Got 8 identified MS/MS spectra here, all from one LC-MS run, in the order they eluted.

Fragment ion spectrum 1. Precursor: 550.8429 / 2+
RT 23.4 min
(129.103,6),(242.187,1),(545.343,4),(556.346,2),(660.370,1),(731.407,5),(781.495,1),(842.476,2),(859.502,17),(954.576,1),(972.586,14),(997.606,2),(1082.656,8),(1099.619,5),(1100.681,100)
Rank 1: KIKADLREK
Conf.: high
Modifications: none
Calculated monoisotopic mass: 1099.6713 Da
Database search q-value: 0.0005
Peaks accounted for: y1-H2O (129.103); b2 (242.187); y4 (545.343); b5 (556.346); y5 (660.370); y6 (731.407); y7-NH3 (842.476); y7 (859.502); b8 (954.576); y8 (972.586); prec (1100.681)

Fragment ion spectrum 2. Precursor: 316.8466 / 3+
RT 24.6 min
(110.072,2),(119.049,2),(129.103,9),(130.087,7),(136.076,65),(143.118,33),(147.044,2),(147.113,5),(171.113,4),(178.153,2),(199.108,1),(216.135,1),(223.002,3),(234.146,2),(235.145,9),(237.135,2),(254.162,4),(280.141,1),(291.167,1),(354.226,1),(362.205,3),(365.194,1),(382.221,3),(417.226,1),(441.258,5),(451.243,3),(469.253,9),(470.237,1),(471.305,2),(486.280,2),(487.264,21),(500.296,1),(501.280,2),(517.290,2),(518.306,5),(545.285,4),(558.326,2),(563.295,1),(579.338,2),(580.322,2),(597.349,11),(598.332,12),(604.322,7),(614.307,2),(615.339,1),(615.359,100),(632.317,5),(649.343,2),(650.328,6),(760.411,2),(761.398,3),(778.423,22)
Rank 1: AVYPRAGSK
Conf.: high
Modifications: none
Calculated monoisotopic mass: 947.5189 Da
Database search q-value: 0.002
Peaks accounted for: y1-H2O (129.103); y1-NH3 (130.087); Y immonium (136.076); a2 (143.118); y1 (147.113); b2 (171.113); y2-H2O (216.135); y2 (234.146); int. PR (254.162); y3 (291.167); y4 (362.205); int. PRAG (382.221); int. YPR (417.226); int. PRAGS (469.253); y5-H2O (500.296); y5-NH3 (501.280); y5 (518.306); y6-H2O (597.349); y6-NH3 (598.332); y6 (615.359); y7-H2O (760.411); y7-NH3 (761.398); y7 (778.423)

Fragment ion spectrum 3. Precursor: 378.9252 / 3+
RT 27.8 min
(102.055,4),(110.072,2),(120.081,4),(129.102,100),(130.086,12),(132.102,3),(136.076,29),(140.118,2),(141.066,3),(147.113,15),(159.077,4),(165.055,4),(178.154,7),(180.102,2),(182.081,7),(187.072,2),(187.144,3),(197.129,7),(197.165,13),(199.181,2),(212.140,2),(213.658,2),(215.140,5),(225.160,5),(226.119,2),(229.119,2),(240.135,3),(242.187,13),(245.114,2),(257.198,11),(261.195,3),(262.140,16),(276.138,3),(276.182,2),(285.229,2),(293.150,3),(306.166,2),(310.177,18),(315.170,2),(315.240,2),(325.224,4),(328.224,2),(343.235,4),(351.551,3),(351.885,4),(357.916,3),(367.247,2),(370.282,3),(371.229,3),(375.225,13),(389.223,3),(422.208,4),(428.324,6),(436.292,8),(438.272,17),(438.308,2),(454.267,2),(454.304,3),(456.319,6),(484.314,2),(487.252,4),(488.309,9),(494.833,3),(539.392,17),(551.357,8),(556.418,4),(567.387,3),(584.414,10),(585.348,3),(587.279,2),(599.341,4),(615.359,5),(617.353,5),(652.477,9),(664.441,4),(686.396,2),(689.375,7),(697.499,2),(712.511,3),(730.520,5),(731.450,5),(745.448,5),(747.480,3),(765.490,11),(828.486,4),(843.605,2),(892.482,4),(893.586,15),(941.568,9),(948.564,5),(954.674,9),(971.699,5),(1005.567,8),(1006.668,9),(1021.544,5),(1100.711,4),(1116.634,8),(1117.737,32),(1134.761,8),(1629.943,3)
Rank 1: KIKTLIKKY
Conf.: high
Modifications: none
Calculated monoisotopic mass: 1133.7536 Da
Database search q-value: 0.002
Peaks accounted for: Y immonium (136.076); y1 (182.081); b2-NH3 (225.160); b2 (242.187); y4(2+) (276.182); y2-NH3 (293.150); y2 (310.177); int. IKT-H2O (325.224); int. TLI (328.224); int. IKT (343.235); b3 (370.282); y3 (438.272); b4-NH3 (454.304); int. IKTL (456.319); y8-H2O(2+) (494.833); y4 (551.357); a5 (556.418); b5-NH3 (567.387); b5 (584.414); y5 (664.441); b6 (697.499); y6-H2O (747.480); y6 (765.490); y7 (893.586); y8 (1006.668); prec (1134.761)

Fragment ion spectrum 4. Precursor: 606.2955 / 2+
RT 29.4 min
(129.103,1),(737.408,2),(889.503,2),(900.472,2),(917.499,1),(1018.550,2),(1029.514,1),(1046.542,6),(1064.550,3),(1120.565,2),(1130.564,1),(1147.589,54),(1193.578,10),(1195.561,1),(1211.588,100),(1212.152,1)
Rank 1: RRQEAIYEM[+15.9949]
Conf.: fairly high
Modifications: oxidation on M9
Calculated monoisotopic mass: 1210.5765 Da
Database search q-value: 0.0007
Peaks accounted for: b6-NH3 (737.408); a7 (889.503); b7-NH3 (900.472); b7 (917.499); b8-NH3 (1029.514); b8 (1046.542); prec (1211.588)

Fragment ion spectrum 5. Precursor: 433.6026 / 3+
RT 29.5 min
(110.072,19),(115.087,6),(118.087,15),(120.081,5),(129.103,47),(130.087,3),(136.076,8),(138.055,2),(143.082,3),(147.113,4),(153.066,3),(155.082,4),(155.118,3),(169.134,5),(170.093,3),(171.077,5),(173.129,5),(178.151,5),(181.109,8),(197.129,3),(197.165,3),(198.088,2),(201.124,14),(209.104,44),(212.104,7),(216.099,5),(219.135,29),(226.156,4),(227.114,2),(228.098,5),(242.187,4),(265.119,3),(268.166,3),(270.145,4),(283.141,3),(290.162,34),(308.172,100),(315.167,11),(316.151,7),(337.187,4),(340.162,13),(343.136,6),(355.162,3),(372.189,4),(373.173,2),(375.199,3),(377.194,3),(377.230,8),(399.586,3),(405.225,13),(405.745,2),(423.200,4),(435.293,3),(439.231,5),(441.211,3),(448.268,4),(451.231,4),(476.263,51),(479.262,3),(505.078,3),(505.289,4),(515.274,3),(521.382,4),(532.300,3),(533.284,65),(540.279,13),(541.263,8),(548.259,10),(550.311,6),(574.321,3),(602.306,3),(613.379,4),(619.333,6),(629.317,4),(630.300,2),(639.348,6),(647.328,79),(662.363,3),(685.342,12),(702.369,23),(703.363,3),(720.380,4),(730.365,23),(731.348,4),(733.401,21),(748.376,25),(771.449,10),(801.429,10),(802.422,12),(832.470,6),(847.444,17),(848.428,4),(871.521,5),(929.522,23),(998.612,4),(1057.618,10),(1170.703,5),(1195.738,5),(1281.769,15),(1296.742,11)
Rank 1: KLKPVADRFPK
Conf.: fairly high
Modifications: none
Calculated monoisotopic mass: 1297.7870 Da
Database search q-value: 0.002
Peaks accounted for: F immonium (120.081); y1-H2O (129.103); y1-NH3 (130.087); y1 (147.113); y2-H2O (226.156); b2 (242.187); y5 (662.363); y6 (733.401); y7 (832.470); y8 (929.522); y9 (1057.618); y10 (1170.703)

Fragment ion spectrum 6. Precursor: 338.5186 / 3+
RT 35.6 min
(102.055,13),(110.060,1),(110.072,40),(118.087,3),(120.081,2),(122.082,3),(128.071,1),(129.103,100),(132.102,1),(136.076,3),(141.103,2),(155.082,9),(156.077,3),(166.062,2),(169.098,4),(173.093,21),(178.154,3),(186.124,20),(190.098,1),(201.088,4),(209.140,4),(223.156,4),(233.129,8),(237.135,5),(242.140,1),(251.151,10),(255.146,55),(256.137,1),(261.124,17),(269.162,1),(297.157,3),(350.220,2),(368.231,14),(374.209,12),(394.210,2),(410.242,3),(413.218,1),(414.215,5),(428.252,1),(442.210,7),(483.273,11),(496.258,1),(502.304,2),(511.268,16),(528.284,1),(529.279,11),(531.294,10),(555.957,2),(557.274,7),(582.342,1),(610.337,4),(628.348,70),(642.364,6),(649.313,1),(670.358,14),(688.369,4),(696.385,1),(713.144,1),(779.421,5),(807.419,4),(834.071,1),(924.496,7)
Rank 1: AEGKPYLHV
Conf.: high
Modifications: none
Calculated monoisotopic mass: 1012.5342 Da
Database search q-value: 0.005
Peaks accounted for: E immonium (102.055); H immonium (110.072); y1 (118.087); Y immonium (136.076); a2 (173.093); int. GK (186.124); b2 (201.088); int. LH-CO (223.156); b5-H2O(2+) (233.129); y2-H2O (237.135); int. LH (251.151); y2 (255.146); int. PY (261.124); y3-H2O (350.220); y3 (368.231); int. PYL (374.209); int. YLH (414.215); int. KPYL (502.304); int. PYLH (511.268); y4 (531.294); y5 (628.348); y8-H2O (924.496)

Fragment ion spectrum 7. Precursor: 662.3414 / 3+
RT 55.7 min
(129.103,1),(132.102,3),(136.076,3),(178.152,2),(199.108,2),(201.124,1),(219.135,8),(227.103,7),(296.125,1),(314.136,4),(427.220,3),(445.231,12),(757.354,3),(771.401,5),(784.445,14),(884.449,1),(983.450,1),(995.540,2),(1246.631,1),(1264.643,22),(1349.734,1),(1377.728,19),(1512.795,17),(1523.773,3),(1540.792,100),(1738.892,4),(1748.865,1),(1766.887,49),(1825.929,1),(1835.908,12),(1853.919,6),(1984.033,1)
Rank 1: KRRDLDPNPGDLYPESL
Conf.: fairly high
Modifications: none
Calculated monoisotopic mass: 1984.0014 Da
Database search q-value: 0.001
Peaks accounted for: y1 (132.102); Y immonium (136.076); int. PE-CO (199.108); y2-H2O (201.124); y2 (219.135); int. PE (227.103); int. PES-H2O (296.125); int. PES (314.136); y4-H2O (427.220); y4 (445.231); b6 (784.445); b8 (995.540); b11-H2O (1246.631); b11 (1264.643); a12 (1349.734); b12 (1377.728); a13 (1512.795); b13-NH3 (1523.773); b13 (1540.792); a15 (1738.892); b15-H2O (1748.865); b15 (1766.887); a16 (1825.929); b16-H2O (1835.908); b16 (1853.919)

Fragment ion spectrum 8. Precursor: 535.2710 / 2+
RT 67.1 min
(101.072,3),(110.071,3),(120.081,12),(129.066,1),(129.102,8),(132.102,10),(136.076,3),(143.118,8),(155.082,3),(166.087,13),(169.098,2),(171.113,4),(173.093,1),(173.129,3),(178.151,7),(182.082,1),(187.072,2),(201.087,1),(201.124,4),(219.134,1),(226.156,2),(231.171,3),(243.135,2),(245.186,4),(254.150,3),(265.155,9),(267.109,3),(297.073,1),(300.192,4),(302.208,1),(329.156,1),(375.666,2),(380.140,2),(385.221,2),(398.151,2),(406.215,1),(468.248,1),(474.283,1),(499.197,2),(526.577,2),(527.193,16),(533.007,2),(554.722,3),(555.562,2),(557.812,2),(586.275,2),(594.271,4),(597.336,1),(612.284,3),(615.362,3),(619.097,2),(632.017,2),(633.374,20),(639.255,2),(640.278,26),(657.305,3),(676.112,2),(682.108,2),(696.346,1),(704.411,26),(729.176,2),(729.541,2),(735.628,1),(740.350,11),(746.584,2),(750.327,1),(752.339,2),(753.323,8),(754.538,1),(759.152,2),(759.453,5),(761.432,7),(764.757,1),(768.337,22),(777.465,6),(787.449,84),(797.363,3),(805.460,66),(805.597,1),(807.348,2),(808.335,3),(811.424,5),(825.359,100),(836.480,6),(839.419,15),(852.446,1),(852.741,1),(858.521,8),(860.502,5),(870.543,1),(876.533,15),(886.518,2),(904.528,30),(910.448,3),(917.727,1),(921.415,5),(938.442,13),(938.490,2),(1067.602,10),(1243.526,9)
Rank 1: HEMEIQGLL
Conf.: high
Modifications: none
Calculated monoisotopic mass: 1068.5274 Da
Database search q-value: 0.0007
Peaks accounted for: Q immonium (101.072); H immonium (110.071); y1 (132.102); y2 (245.186); b2 (267.109); y3 (302.208); b6-H2O(2+) (375.666); b3-H2O (380.140); b3 (398.151); a4 (499.197); b4 (527.193); a5 (612.284); b5 (640.278); b6-H2O (750.327); b6 (768.337); a7 (797.363); b7-H2O (807.348); b7-NH3 (808.335); b7 (825.359); a8 (910.448); b8-NH3 (921.415); b8 (938.442)

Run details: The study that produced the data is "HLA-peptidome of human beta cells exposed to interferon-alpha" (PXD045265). The sample was prepared from Homo sapiens. Conditions of this sample: strain: ECN90 beta-cell line; material: pancreatic beta cells; treatment: interferon-alpha; fraction: odd HPLC fractions pool. Protease digestion: not performed. Data acquired on Q Exactive HF.